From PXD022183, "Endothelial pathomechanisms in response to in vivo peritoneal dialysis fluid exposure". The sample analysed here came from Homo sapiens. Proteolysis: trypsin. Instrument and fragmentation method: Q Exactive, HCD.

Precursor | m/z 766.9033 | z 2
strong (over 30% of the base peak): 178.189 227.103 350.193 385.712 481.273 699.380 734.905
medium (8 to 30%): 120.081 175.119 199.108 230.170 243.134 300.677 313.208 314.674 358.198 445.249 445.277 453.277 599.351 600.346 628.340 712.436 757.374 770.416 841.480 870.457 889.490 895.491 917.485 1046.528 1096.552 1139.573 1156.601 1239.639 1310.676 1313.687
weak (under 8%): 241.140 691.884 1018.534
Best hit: [TMT6plex]-M[Oxidation]WEELPEVVR
Probability: 90%
Modifications: a TMT 6/10/11-plex tag on the N-terminus and oxidation on M1; Bond coverage: 5 of 9; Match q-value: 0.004; Protein match: D-beta-hydroxybutyrate dehydrogenase, mitochondrial (BDH1, Q02338); Precursor neutral mass: 1531.792 Da
Fragment ions:
ion	m/z
y1	175.119
whole tag	230.170
y5	599.351
y6	712.436
precursor-CH4SO 2+	734.905
b4-CH4SO	757.374
y7	841.480
b5-CH4SO	870.457
b7-CH4SO	1096.552
y9-NH3	1139.573
y9	1156.601